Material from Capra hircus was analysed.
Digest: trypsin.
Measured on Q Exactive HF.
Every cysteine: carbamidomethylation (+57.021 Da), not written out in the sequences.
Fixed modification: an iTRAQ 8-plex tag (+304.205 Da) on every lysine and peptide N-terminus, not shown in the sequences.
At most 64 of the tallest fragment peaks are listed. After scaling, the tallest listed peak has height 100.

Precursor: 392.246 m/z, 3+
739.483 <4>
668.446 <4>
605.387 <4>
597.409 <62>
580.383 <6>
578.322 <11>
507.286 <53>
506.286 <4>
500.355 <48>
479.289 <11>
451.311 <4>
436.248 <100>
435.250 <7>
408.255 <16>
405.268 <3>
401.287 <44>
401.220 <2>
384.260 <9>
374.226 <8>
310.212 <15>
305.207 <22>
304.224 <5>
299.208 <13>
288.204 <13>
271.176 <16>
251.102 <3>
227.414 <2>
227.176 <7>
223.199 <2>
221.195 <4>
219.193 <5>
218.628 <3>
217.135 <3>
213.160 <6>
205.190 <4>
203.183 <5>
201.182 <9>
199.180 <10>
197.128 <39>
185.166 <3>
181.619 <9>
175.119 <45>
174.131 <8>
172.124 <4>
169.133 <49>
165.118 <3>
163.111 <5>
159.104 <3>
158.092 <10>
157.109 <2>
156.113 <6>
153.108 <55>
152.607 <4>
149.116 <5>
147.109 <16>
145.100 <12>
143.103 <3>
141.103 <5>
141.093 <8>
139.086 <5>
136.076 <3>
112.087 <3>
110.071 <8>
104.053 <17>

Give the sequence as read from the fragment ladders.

Given a precursor m/z of 392.246 and a charge of 3+, the neutral mass equals 1173.716 Da.

y series, reading in from the C-terminus, initial value water plus a proton (19.018):
y1 175.119: +156.101 = R
y2 288.204: +113.085 = L/I
y3 401.287: +113.083 = L/I
y4 500.355: +99.068 = V
y5 597.409: +97.054 = P
y6 668.446: +71.037 = A
y7 739.483: +71.037 = A
What is left from the last y ion to MH+: 435.24 = M with the terminal +304.21

The b series goes from the N-terminus, and its starting value is a proton (1.007):
b1 436.248: +435.241 = M with the terminal +304.21
b2 507.286: +71.038 = A
b3 578.322: +71.036 = A

The matched peptide reads MAAPVLLR and has a calculated mass of 1173.721 Da. The mass differences alone cannot distinguish L from I.

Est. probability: 99%
Peak annotations: 436.248 [b1]; 597.409 [y5]; 507.286 [b2]; 169.133 [int PV-CO]; 500.355 [y4]; 175.119 [y1]; 401.287 [y3]; 197.128 [int PV]; 104.053 [immonium M]; 408.255 [a1]; 271.176 [y2-NH3]; 310.212 [int PVL]; 299.208 [y5^2+]; 288.204 [y2]; 578.322 [b3]; 199.180 [int LL-CO]; 158.092 [y1-NH3]; 384.260 [y3-NH3]; 227.176 [int LL]; 580.383 [y5-NH3]; 213.160 [int VL]; 739.483 [y7]; 668.446 [y6]; 112.087 [immonium R-NH3]; 185.166 [int VL-CO]; 157.109 [y1-H2O]